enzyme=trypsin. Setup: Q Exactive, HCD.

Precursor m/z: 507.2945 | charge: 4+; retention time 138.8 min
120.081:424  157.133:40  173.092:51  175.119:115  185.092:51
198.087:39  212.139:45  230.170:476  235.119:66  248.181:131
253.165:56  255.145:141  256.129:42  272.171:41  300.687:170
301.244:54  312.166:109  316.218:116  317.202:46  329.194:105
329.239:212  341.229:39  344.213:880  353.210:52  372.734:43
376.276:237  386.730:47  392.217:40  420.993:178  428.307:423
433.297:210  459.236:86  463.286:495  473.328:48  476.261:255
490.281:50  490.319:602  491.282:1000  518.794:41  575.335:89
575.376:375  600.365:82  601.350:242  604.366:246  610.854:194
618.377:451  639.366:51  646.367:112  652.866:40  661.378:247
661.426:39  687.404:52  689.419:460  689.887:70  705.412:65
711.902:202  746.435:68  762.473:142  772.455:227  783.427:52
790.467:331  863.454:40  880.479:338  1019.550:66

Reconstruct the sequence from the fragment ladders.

The 4+ precursor ion, m/z 507.2945, has neutral mass 2025.149 Da.

y ions read from the C-terminal end; the starting point is water plus a proton (19.018):
y1 175.119: +156.101 = R
y2 272.171: +97.052 = P
y3 329.194: +57.023 = G
y4 476.261: +147.067 = F
y6 646.367: +170.106 = a gap (could be A + V, or G + L/I, in either order)
y7 783.427: +137.060 = H
y8 880.479: +97.052 = P
Step from the final y ion to the whole peptide (MH+): 1145.68 = unidentified residues

Take a proton (1.007) as the start and read the b series from the N-terminus:
b1 344.213: +343.206 = N with the terminal +229.16
b2 491.282: +147.069 = F
b3 604.366: +113.084 = L/I
b4 705.412: +101.046 = T

From b 705.412, y 880.479 and the neutral mass: 441.27 = unidentified residues

Sequence with mass gaps: [+229.1629]-NFLT{441.27}PH{170.106}FGPR. L is written for L/I.

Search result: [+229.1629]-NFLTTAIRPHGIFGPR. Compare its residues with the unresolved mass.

- TAIR: calculated 441.270, observed 441.27
- GI: calculated 170.106, observed 170.106
Total: 2025.148 Da calculated, 2025.149 Da from the precursor.

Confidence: confident
Peaks accounted for: Imm-F = 120.081 | internal TA = 173.092 | y1+ = 175.119 | whole tag = 230.170 | internal PH = 235.119 | y2-NH3+ = 255.145 | y2+ = 272.171 | y3-NH3+ = 312.166 | a1+ = 316.218 | y3+ = 329.194 | internal AIR = 341.229 | b1+ = 344.213 | y7++ = 392.217 | y4-NH3+ = 459.236 | a2+ = 463.286 | y4+ = 476.261 | b2+ = 491.282 | y9++ = 518.794 | y10++ = 575.335 | b3+ = 604.366 | y11++ = 610.854 | y6+ = 646.367 | y12-NH3++ = 652.866 | y12++ = 661.378 | b4-H2O+ = 687.404 | b4+ = 705.412 | y13++ = 711.902 | y7+ = 783.427 | y8-NH3+ = 863.454 | y8+ = 880.479 | y9-NH3+ = 1019.550
Probably co-isolated: [+229.1629]-VVFNTLQGGK[+229.1629]/3 at m/z 507.64, with y1+ = 376.276 | b2+ = 428.307 | y2+ = 433.297 | y3+ = 490.319 | b3+ = 575.376 | y4+ = 618.377 | b4+ = 689.419 | b5+ = 790.467